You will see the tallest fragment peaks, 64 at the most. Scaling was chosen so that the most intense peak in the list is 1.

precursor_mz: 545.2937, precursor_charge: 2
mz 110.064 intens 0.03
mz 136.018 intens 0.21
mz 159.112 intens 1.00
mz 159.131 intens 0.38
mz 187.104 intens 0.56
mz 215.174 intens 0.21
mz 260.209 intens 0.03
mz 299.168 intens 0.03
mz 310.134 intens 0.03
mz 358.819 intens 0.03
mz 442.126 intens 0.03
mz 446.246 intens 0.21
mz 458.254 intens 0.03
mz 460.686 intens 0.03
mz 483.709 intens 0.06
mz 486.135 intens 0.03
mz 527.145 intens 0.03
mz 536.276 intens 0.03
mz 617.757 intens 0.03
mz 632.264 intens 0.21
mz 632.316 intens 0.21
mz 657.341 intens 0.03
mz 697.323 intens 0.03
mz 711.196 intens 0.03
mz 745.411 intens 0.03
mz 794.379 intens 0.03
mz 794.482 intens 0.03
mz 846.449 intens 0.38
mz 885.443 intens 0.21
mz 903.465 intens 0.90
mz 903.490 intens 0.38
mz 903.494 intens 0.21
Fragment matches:
m/z 159.11: a2
m/z 187.10: b2
m/z 446.25: y4
m/z 458.25: b5
m/z 536.28: p-H2O++
m/z 632.32: y6
m/z 697.32: b8-H2O
m/z 745.41: y7
m/z 846.45: y8
m/z 885.44: y9-H2O
m/z 903.49: y9
First choice: SVGTLGEADLK
Assignment confidence: high, 99%
Mods: none; Calculated monoisotopic mass: 1088.5714 Da; Cleavages seen: 5 of 10; Order not shown by the fragments: S1-V2, G6-E7, A8-K11

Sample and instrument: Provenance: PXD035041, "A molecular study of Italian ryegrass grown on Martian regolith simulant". Source organism: Lolium multiflorum. The sample: material: root. The proteins underwent trypsin digestion. Acquisition was done on TripleTOF 6600.